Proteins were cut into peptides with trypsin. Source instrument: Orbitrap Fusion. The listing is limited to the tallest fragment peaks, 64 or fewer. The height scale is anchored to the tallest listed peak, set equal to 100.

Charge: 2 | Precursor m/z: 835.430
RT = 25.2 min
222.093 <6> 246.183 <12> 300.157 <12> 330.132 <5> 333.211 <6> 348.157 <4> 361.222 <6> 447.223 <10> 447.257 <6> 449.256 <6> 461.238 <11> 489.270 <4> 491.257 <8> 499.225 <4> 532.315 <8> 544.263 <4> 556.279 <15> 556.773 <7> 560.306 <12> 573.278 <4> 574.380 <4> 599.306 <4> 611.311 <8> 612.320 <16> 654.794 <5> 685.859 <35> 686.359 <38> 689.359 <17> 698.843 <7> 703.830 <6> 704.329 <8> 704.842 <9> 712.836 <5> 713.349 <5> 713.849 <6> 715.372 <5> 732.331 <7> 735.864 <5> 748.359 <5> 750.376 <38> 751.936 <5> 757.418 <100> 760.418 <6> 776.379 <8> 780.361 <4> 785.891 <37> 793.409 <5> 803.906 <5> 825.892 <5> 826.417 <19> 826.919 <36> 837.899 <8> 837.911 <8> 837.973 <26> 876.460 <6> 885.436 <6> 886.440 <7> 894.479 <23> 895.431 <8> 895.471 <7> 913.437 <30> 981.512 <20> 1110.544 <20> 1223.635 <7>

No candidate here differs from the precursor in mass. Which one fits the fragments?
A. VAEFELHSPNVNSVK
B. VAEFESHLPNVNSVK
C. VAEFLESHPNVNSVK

VAEFLESHPNVNSVK, choice C. A count of matched b and y ions gives 17 for A, 13 for B and 20 for C.

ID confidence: secure
Fragment matches:
y2: 246.183
y3: 333.211
y4: 447.257
y7: 757.418
y8: 894.479
y9: 981.512
y9 2+: 491.257
y10: 1110.544
y11: 1223.635
y11 2+: 612.320
y12 2+: 685.859
y13 2+: 750.376
y14 2+: 785.891
b3: 300.157
b4: 447.223
b5: 560.306
b6: 689.359
b7: 776.379
b8: 913.437
b13 2+: 712.836
y8-H2O: 876.460
b8-H2O: 895.431
b13-H2O 2+: 703.830
b13-NH3 2+: 704.329
a5: 532.315
precursor-H2O 2+: 826.417
precursor-NH3 2+: 826.919
AEF internal: 348.157
AEFL internal: 461.238
PNVNSV internal: 611.311
y12 2+ isotope: 686.359